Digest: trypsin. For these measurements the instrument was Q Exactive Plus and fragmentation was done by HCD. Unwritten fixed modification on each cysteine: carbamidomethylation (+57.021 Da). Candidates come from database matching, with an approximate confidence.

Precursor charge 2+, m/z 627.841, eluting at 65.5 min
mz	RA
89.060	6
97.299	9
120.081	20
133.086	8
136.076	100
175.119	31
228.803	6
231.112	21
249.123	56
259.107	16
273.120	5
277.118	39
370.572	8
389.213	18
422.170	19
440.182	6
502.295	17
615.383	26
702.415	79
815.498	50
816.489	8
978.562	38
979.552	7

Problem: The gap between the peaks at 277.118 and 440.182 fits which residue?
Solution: The difference is 163.064, which corresponds to tyrosine (Y), residue mass 163.063.

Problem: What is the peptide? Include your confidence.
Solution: EFYLSLLVDR
Conf.: 99%

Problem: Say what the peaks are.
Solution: 175.119 y1, 389.213 y3, 502.295 y4, 615.383 y5, 702.415 y6, 815.498 y7, 978.562 y8, 277.118 b2, 440.182 b3, 273.120 y2-NH3, 259.107 b2-H2O, 422.170 b3-H2O, 249.123 a2, 120.081 imm F, 136.076 imm Y

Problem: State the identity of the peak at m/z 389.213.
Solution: For m/z 389.213, the assignment is y3: the last 3 residues (VDR), charge 1+.